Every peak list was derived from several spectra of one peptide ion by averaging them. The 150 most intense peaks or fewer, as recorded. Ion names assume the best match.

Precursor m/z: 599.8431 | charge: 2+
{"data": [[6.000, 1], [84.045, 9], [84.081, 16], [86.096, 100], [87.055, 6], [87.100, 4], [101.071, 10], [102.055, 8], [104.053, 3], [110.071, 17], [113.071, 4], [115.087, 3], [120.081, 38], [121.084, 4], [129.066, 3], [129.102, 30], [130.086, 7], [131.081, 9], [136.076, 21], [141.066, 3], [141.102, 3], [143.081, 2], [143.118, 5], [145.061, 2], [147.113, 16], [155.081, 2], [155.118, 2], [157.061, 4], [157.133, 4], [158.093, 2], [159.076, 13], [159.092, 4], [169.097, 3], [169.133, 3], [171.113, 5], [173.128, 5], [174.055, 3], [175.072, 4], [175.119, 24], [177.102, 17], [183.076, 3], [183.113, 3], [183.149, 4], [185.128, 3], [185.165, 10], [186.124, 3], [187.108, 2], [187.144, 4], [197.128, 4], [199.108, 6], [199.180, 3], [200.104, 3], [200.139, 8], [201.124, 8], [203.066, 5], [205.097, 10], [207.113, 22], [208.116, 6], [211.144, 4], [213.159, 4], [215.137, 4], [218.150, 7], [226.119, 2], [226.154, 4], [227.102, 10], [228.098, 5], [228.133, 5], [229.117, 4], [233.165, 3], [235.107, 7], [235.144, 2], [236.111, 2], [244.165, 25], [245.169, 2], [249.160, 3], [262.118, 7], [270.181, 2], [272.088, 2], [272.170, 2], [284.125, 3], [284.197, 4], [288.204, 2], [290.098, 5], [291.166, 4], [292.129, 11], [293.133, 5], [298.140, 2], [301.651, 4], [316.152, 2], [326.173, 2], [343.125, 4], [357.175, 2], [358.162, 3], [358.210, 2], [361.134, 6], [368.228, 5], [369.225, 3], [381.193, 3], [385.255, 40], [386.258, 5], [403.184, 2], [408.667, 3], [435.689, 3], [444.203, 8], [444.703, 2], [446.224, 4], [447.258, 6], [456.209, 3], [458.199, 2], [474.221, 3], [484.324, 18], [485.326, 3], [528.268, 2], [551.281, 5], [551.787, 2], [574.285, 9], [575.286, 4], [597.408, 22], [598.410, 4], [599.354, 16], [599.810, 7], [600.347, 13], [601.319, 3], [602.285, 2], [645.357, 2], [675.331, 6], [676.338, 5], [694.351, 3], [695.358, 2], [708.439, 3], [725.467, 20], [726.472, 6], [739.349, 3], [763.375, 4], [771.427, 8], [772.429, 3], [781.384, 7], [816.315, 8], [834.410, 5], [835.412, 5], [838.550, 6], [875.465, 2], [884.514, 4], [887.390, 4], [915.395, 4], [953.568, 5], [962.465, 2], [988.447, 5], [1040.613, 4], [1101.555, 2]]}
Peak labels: y1 +R = 175.12, y2 +I = 288.20, y3 +P = 385.26, y4 +V = 484.32, y5 +L = 597.41, y6 +Q = 725.47, y7 +L = 838.55, y9 +SD = 1040.61, b2 +AS = 159.08, b4 +SD = 361.13, b5 +L = 474.22, y1-NH3 = 158.09, y3-NH3 = 368.23, y6-NH3 = 708.44, b2-H2O = 141.07, b3-H2O = 228.10, b4-H2O = 343.13, b5-H2O = 456.21, a2 = 131.08, a5 = 446.22, internal SSD-H2O = 272.09, internal SSD = 290.10, internal SDL-H2O = 298.14, internal SDL = 316.15, internal DLQ = 357.18, internal SSDL = 403.18, internal SDLQ = 444.20, Imm-Q-NH3 = 84.05, Imm-L/I = 86.10, Imm-Q = 101.07, Imm-L/I M+1 = 87.10, y3-NH3 M+1 = 369.23, y3 M+1 = 386.26, y4 M+1 = 485.33, y5 M+1 = 598.41, y6 M+1 = 726.47
Top hit: ASSDLQLVPIR, 0.99
Modifications: none | Calculated mass: 1197.6717 Da | From protein: Phosphonates-binding periplasmic protein (phnD, P16682) | Organism: Escherichia coli | Residues whose order the peaks leave open: A1-S2, S3-D4

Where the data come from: The sample is from Escherichia coli. How were the ions fragmented? By HCD.